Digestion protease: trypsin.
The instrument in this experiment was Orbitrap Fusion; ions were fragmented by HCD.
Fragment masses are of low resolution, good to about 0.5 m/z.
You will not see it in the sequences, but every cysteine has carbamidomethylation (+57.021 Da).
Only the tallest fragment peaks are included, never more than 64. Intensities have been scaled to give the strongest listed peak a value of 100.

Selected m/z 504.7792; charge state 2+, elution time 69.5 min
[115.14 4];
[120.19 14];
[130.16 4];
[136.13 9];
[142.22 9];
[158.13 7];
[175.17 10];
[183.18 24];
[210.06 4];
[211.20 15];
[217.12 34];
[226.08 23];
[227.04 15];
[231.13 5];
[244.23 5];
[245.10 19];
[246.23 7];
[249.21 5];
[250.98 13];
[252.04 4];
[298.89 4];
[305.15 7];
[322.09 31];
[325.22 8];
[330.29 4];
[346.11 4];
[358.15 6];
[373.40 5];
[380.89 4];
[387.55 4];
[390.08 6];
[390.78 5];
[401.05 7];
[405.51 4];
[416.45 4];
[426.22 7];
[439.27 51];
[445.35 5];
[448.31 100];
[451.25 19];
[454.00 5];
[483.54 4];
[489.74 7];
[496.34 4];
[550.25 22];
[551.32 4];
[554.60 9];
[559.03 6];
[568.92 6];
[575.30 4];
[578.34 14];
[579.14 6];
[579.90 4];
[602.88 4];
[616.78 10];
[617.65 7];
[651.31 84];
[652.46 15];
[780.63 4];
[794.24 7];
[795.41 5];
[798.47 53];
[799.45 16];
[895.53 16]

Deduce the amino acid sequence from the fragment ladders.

The neutral mass is 1007.544 Da for the 2+ precursor at m/z 504.7792.

For the y series, read from the C-terminus and start from water plus a proton (19.018):
y1 175.17: +156.15 = R
y2 322.09: +146.92 = F
y3 451.25: +129.16 = E
y4 550.25: +99.00 = V
y5 651.31: +101.06 = T
y6 798.47: +147.16 = F
y7 895.53: +97.06 = P
Difference between MH+ and the last y ion: 113.02 = L/I

Series: b; read from: N-terminus; start: a proton (1.007):
b2 211.20: +210.19 = a gap (could be L/I + P, in either order)
b3 358.15: +146.95 = F

Peptide matched to the spectrum: LPFTVEFR, computed mass 1007.544 Da. The masses do not tell L from I, so that choice is not read from the ladders.

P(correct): 0.99
Explained peaks:
- 448.31: y7++
- 651.31: y5+
- 798.47: y6+
- 439.27: y7-H2O++
- 322.09: y2+
- 183.18: a2+
- 550.25: y4+
- 451.25: y3+
- 799.45: y6+ isotope
- 895.53: y7+
- 211.20: b2+
- 652.46: y5+ isotope
- 120.19: Imm-F
- 175.17: y1+
- 305.15: y2-NH3+
- 158.13: y1-NH3+
- 358.15: b3+
- 330.29: a3+
- 551.32: y4+ isotope